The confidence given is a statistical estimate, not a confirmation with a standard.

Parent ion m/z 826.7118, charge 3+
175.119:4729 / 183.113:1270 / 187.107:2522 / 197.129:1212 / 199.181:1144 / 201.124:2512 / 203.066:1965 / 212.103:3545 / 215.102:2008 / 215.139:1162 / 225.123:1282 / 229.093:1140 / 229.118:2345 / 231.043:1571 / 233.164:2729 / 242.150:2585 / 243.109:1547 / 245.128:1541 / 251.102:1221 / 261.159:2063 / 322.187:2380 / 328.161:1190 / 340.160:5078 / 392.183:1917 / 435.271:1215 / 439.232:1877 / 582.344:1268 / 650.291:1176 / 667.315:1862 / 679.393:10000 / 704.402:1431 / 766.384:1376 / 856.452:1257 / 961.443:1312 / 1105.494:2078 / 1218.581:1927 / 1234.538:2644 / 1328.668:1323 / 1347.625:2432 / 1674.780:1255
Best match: SDYPNQVNNVLC(+305.07)FPFIFR
Confidence in the match: 0.85
Also possible: n/a
Modifications: glutathionylation on C12
Bonds covered: 9 of 17
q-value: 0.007
Protein match: NADP-dependent malic enzyme (maeB, P76558)
Neutral mass: 2477.114 Da
Residues whose order the peaks leave open: S1-D2, Y3-V7, N8-V10, C12-F13
Fragment matches:
y1	175.119
b2	203.066
y2	322.187
VNN internal	328.161
PNQ internal	340.160
y3	435.271
PNQV internal	439.232
y4	582.344
PNQVNN internal	667.315
y5	679.393
y7	1234.538
y8	1347.625
y11	1674.780

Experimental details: Organism: Escherichia coli. Digestion: trypsin. Recorded with HCD fragmentation (instrument: Q Exactive).